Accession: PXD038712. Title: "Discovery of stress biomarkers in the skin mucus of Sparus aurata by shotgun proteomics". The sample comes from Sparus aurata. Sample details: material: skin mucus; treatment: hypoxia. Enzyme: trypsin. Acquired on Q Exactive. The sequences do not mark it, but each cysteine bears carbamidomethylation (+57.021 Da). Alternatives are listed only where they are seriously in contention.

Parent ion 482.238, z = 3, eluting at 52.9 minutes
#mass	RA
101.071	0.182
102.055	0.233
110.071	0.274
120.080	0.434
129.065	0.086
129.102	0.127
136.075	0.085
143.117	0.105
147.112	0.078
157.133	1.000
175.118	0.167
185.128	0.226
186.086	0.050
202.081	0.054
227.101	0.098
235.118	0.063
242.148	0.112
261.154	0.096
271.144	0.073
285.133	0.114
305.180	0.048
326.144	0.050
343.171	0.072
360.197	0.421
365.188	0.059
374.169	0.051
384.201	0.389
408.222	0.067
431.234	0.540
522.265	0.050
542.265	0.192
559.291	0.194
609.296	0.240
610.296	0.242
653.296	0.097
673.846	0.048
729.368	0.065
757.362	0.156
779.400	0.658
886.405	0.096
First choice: VFHPEFEQAGQR
Conf.: 99%
Mods: none
Formula: C65H93N19O19
Backbone bonds with an ion: 7 of 11
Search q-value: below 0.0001
Ions assigned: 431.234 y4, 120.080 immonium F, 360.197 y3, 384.201 b3, 110.071 immonium H, 610.296 b5, 102.055 immonium E, 559.291 y5, 542.265 y5-NH3, 101.071 immonium Q, 175.118 y1, 757.362 b6, 285.133 FH internal, 227.101 PE internal, 886.405 b7, 129.065 AG internal, 343.171 y3-NH3, 729.368 a6, 235.118 HP internal, 374.169 PEF internal, 186.086 GQ internal
Further peaks fit a co-eluting peptide: AIGISNFNK (2+), giving 147.112 y1, 185.128 b2, 242.148 b3, 261.154 y2, 408.222 y3, 522.265 y4, 609.296 y5, 779.400 y7